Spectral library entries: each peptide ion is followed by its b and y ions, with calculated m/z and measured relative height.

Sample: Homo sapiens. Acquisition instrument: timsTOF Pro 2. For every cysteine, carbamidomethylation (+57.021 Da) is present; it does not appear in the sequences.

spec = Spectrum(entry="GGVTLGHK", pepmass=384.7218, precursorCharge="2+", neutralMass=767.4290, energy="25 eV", data=[
    (284.172, 1, "y2"),
    (315.166, 10, "b4"),
    (341.193, 23, "y3"),
    (428.250, 8, "b5"),
    (454.277, 26, "y4"),
    (555.325, 100, "y5"),
    (622.331, 6, "b7"),
    (654.393, 10, "y6")
])

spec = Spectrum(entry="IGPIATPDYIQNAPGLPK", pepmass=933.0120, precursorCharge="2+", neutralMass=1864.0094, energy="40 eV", data=[
    (244.166, 75, "y2"),
    (268.166, 62, "b3"),
    (357.250, 44, "y3"),
    (381.250, 100, "b4"),
    (452.287, 98, "b5"),
    (511.324, 92, "y5"),
    (553.334, 61, "b6"),
    (650.387, 24, "b7"),
    (696.404, 39, "y7"),
    (765.414, 33, "b8"),
    (824.462, 39, "y8"),
    (928.477, 53, "b9"),
    (937.547, 9, "y9"),
    (1041.562, 30, "b10"),
    (1100.610, 34, "y10"),
    (1215.637, 22, "y11"),
    (1283.663, 40, "b12"),
    (1312.690, 21, "y12"),
    (1354.700, 30, "b13"),
    (1413.737, 37, "y13"),
    (1484.774, 43, "y14"),
    (1597.858, 27, "y15")
])

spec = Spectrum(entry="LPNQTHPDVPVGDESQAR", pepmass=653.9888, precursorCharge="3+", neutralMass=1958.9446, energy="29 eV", data=[
    (346.180, 47, "b6++"),
    (452.220, 94, "b8++"),
    (453.246, 65, "b4"),
    (461.247, 44, "y4"),
    (479.733, 93, "y9++"),
    (501.754, 93, "b9++"),
    (529.267, 45, "y10++"),
    (550.280, 27, "b10++"),
    (554.293, 42, "b5"),
    (590.289, 47, "y5"),
    (599.814, 47, "b11++"),
    (628.325, 54, "b12++"),
    (635.307, 55, "y12++"),
    (685.839, 36, "b13++"),
    (691.352, 39, "b6"),
    (705.316, 100, "y6"),
    (750.360, 46, "b14++"),
    (754.360, 34, "y14++"),
    (762.338, 88, "y7"),
    (818.390, 38, "y15++"),
    (861.406, 22, "y8"),
    (875.411, 57, "y16++"),
    (893.424, 17, "b17++"),
    (903.432, 32, "b8"),
    (923.938, 48, "y17++"),
    (958.459, 67, "y9"),
    (1002.500, 32, "b9"),
    (1057.527, 28, "y10"),
    (1172.554, 23, "y11"),
    (1198.621, 9, "b11"),
    (1269.607, 20, "y12")
])

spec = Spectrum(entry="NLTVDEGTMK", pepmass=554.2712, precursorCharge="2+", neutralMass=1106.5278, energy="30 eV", data=[
    (228.134, 22, "b2"),
    (329.182, 23, "b3"),
    (379.201, 19, "y3"),
    (565.265, 21, "y5"),
    (680.292, 22, "y6"),
    (779.360, 100, "y7"),
    (880.408, 77, "y8"),
    (961.430, 9, "b9"),
    (993.492, 17, "y9")
])

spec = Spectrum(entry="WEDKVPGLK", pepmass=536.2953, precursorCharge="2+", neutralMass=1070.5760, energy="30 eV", data=[
    (260.197, 53, "y2"),
    (316.129, 57, "b2"),
    (317.218, 21, "y3"),
    (414.271, 100, "y4"),
    (431.156, 51, "b3"),
    (513.340, 51, "y5"),
    (559.251, 23, "b4"),
    (641.434, 34, "y6"),
    (658.320, 52, "b5"),
    (756.461, 80, "y7"),
    (812.394, 16, "b7"),
    (885.504, 79, "y8"),
    (925.478, 24, "b8")
])